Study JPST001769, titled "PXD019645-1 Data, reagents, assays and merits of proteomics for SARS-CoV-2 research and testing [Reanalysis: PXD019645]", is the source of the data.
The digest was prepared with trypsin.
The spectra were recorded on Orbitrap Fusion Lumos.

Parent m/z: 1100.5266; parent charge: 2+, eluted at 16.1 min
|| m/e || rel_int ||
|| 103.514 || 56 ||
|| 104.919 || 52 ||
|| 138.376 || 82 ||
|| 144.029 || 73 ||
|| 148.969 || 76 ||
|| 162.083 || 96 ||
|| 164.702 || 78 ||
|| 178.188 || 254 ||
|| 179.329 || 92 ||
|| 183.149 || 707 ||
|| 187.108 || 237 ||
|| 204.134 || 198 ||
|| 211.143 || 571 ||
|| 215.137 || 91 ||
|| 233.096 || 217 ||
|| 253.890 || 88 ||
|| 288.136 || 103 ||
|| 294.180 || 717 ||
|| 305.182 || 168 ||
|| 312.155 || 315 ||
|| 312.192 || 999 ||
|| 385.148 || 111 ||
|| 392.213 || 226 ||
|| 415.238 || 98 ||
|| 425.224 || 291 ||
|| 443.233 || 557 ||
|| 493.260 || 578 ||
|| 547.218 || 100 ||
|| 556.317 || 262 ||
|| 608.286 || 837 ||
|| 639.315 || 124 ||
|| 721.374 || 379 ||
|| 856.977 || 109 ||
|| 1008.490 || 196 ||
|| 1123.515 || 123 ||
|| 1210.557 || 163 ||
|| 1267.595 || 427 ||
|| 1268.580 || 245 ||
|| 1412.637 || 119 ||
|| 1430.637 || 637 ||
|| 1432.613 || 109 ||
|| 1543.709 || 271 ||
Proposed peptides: {"DVPITMIYGSDTWIDTSTGK": 0.99}
Mods: none
Precursor mass error: -0.9 ppm
Bond coverage: 13 of 19
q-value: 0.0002
Neutral mass: 2199.039 Da
Annotated peaks: 204.134 = y2, 305.182 = y3, 392.213 = y4, 493.260 = y5, 608.286 = y6, 721.374 = y7, 1008.490 = y9, 1123.515 = y10, 1210.557 = y11, 1267.595 = y12, 1430.637 = y13, 1543.709 = y14, 312.155 = b3, 1412.637 = y13-H2O, 639.315 = b6-H2O, 187.108 = a2, 183.149 = internal PI-CO, 211.143 = internal PI, 215.137 = internal IT, 233.096 = internal TM, 294.180 = internal PIT-H2O, 312.192 = internal PIT, 443.233 = internal PITM, 556.317 = internal PITMI